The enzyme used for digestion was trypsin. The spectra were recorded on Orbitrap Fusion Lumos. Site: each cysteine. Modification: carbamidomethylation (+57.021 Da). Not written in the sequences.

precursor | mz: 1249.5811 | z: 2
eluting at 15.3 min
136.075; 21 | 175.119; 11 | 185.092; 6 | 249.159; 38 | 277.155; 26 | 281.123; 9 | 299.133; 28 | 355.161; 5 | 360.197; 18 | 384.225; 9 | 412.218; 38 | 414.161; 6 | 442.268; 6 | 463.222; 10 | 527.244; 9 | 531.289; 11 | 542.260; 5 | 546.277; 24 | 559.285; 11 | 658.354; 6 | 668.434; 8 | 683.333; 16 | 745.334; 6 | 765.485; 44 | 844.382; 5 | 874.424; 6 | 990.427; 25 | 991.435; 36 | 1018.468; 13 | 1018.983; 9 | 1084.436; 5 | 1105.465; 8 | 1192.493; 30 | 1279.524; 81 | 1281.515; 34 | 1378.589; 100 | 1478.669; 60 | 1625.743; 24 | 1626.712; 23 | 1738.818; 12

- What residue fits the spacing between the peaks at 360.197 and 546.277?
  The difference is 186.080, which corresponds to tryptophan (W), residue mass 186.079.

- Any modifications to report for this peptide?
  No, none to report.

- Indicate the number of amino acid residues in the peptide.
  Its length is 21 residues.

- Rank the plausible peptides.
  YLADPSNLFVVSSDFCHWGQR
Assignment confidence: 0.99
Other candidates: none in contention

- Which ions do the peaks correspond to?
  175.119 = y1; 360.197 = y3; 546.277 = y4; 683.333 = y5; 990.427 = y7; 1105.465 = y8; 1192.493 = y9; 1279.524 = y10; 1378.589 = y11; 1018.468 = y17++; 277.155 = b2; 463.222 = b4; 874.424 = b8; 542.260 = b5-H2O; 249.159 = a2; 185.092 = internal-PS; 281.123 = internal-PSN-H2O; 299.133 = internal-PSN; 412.218 = internal-PSNL; 414.161 = internal-DPSN; 559.285 = internal-PSNLF; 658.354 = internal-PSNLFV; 136.075 = imm(Y)

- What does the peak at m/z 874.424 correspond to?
  Assignment for m/z 874.424: b8, i.e. the first 8 residues (YLADPSNL), charge 1+.

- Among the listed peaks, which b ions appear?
  b2, b4 and b8.

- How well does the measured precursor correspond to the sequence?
  -0.3 ppm, based on a calculated m/z of 1249.5815.

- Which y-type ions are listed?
  y1, y3, y4, y5, y7, y8, y9, y10, y11 and y17.